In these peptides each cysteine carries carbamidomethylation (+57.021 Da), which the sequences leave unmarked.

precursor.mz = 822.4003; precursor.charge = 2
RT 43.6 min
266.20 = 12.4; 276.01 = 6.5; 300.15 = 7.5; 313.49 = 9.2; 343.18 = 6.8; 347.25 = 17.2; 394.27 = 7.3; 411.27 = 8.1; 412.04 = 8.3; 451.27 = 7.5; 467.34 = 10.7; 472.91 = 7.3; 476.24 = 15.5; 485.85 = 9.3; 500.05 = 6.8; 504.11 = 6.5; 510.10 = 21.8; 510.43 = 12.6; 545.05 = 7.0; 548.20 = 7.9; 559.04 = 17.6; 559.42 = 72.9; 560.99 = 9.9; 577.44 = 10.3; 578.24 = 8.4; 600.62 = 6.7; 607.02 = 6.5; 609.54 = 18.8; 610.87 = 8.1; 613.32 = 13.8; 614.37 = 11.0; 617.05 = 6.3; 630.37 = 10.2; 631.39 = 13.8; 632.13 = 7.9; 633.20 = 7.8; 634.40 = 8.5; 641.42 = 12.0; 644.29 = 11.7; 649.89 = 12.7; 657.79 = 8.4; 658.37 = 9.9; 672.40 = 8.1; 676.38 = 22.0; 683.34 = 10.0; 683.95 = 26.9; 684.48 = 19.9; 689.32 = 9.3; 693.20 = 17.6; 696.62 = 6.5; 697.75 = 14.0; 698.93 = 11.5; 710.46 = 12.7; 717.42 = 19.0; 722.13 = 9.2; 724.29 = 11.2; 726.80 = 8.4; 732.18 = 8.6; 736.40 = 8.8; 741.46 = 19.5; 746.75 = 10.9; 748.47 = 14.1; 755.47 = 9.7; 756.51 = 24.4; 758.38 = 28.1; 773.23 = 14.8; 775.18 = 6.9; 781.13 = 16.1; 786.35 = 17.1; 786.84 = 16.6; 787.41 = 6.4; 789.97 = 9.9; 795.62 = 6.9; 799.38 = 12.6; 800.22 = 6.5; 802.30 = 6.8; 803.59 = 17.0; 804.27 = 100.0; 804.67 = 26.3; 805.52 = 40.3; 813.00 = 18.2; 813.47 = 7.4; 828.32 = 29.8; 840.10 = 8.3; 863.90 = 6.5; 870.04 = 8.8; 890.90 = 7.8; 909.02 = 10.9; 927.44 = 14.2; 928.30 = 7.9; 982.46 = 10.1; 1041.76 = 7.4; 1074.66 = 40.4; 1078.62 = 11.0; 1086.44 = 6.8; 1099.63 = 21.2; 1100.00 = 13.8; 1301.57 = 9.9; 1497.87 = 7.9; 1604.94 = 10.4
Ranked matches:
* VNEQVFVSGTSDPHK: very likely, 90%
Modified residues: none
Chemical formula: C71H110N20O25
Theoretical neutral mass: 1642.7951 Da
Share of listed intensity explained: 17%
Cleavages seen: 8 of 14
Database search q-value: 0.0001
Protein's organism: Prymnesium parvum
Measured neutral mass: 1642.786 Da
Order not fixed by the main ion series: N2-E3, Q4-V5, T10-H14
Ion assignments: 266.20 [y2-H2O]; 343.18 [b3]; 684.48 [y6]; 689.32 [a6]; 717.42 [b6]; 741.46 [y7]; 773.23 [y14++]; 799.38 [b7-NH3]; 800.22 [b7-NH3 13C]; 813.47 [precursor-H2O++]; 828.32 [y8]; 927.44 [y9]; 928.30 [y9 13C]; 1074.66 [y10]; 1301.57 [y12]; 1497.87 [b14]

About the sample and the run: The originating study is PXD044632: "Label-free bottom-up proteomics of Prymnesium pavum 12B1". The sample originates from Prymnesium parvum. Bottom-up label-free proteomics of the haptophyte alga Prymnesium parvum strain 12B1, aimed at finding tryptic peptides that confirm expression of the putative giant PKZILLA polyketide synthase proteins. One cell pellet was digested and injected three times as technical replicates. The sample: strain: 12B1; material: lyophilized cell pellet; extract: tryptic peptides (urea/SDS lysate). Protease for the digest: trypsin. Instrument and fragmentation method: Orbitrap Fusion, CID. Expect fragment mass errors of up to 0.5 m/z.